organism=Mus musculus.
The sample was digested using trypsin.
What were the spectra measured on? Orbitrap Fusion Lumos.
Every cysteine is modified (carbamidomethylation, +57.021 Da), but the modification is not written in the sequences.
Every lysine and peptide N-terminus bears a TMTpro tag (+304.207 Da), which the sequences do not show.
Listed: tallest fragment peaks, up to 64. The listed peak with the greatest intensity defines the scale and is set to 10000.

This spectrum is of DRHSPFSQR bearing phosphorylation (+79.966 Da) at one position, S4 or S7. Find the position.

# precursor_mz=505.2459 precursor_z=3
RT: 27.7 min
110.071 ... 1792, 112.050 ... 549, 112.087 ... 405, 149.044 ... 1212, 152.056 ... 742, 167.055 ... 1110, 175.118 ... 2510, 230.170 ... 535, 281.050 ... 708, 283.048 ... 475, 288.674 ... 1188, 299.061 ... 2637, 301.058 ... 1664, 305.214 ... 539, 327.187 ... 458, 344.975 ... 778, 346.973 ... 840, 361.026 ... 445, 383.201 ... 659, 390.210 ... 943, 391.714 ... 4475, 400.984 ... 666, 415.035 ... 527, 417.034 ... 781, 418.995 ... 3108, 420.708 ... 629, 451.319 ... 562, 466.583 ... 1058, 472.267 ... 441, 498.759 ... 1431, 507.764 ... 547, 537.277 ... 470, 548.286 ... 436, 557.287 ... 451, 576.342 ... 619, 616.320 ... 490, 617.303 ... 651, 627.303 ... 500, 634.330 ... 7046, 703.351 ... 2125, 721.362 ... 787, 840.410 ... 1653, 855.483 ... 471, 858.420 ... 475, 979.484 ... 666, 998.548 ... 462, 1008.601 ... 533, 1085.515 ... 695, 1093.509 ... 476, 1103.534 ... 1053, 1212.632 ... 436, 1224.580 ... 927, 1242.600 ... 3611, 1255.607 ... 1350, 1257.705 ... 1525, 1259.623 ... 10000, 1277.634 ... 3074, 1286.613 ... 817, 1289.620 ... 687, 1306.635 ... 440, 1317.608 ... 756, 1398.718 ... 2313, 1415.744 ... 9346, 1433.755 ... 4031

The residue carrying it is S4: DRHS(ph)PFSQR. With the modification on S4 there is a fit to y3 at 390.210, y4 at 537.277 and y5 at 634.330; with it on S7 there is not.

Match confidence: 0.99
Marked peaks:
110.071 imm H
112.087 imm R-NH3
175.118 y1
288.674 b2^2+
305.214 tag ion
390.210 y3
391.714 b4-H3PO4^2+
420.708 y7-H3PO4^2+
498.759 y8-H3PO4^2+
537.277 y4
557.287 b7-H3PO4^2+
576.342 b2
616.320 y5-H2O
617.303 y5-NH3
634.330 y5
703.351 y6-H3PO4
840.410 y7-H3PO4